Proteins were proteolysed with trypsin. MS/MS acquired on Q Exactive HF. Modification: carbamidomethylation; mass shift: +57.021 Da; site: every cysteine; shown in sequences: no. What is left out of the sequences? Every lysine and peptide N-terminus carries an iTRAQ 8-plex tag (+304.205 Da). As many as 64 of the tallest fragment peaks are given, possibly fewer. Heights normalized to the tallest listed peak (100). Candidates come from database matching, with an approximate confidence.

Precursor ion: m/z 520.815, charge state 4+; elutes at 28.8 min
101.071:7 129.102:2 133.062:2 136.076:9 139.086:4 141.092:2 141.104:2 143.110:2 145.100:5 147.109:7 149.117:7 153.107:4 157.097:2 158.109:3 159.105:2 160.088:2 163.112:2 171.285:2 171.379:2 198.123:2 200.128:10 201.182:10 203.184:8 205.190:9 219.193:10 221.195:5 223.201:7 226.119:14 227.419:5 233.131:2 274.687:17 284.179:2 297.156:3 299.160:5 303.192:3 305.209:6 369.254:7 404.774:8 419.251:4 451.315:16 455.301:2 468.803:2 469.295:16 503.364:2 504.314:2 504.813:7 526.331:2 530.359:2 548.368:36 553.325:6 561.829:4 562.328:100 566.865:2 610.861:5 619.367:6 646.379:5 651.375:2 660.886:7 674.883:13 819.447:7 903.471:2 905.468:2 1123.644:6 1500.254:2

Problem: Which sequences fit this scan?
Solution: KAEADPQAIPK [99%]

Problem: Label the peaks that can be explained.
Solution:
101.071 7 imm(Q)
129.102 2 none
133.062 2 none
136.076 9 none
139.086 4 none
141.092 2 none
141.104 2 none
143.110 2 none
145.100 5 none
147.109 7 none
149.117 7 none
153.107 4 none
157.097 2 none
158.109 3 none
159.105 2 none
160.088 2 none
163.112 2 none
171.285 2 none
171.379 2 none
198.123 2 internal PQ-CO
200.128 10 none
201.182 10 none
203.184 8 none
205.190 9 none
219.193 10 none
221.195 5 none
223.201 7 none
226.119 14 internal PQ
227.419 5 none
233.131 2 none
274.687 17 y2²⁺
284.179 2 none
297.156 3 internal PQA
299.160 5 none
303.192 3 none
305.209 6 cleaved tag
369.254 7 b1²⁺
404.774 8 b2²⁺
419.251 4 none
451.315 16 y1
455.301 2 none
468.803 2 none
469.295 16 b3²⁺
503.364 2 none
504.314 2 none
504.813 7 b4²⁺
526.331 2 none
530.359 2 y2-H2O
548.368 36 y2
553.325 6 b5-H2O²⁺
561.829 4 none
562.328 100 b5²⁺
566.865 2 none
610.861 5 b6²⁺
619.367 6 none
646.379 5 none
651.375 2 none
660.886 7 none
674.883 13 b7²⁺
819.447 7 none
903.471 2 none
905.468 2 none
1123.644 6 b5
1500.254 2 none

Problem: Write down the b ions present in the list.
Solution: b1, b2, b3, b4, b5, b6 and b7.